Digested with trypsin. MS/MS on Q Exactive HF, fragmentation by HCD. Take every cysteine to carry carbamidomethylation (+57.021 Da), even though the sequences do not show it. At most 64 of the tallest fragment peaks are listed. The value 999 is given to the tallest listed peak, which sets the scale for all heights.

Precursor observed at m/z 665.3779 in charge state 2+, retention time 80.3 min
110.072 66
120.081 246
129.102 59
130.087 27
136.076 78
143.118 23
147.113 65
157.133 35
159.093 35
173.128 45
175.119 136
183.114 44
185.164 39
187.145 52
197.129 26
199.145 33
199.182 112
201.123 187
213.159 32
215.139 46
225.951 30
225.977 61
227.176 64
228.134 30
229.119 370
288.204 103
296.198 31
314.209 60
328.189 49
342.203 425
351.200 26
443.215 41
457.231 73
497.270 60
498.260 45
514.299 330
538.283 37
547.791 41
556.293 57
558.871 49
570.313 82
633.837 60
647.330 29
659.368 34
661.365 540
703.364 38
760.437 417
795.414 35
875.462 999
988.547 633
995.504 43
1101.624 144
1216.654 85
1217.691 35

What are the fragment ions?
- 120.081: imm(F)
- 175.119: y1
- 199.182: internal IL-CO
- 201.123: a2
- 227.176: internal IL
- 229.119: b2
- 288.204: y2
- 314.209: a3
- 328.189: internal LDV
- 342.203: b3
- 457.231: internal DILD
- 497.270: y4-NH3
- 514.299: y4
- 570.313: b5
- 661.365: y5
- 760.437: y6
- 875.462: y7
- 988.547: y8
- 1101.624: y9
- 1216.654: y10

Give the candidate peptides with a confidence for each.
  LDILDVFPEIR | confident

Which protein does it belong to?
Adenylosuccinate synthetase isozyme 2 (ADSS2, A0A8D3D7T5), residues 421 to 431 (other genes whose proteins hold it: 2).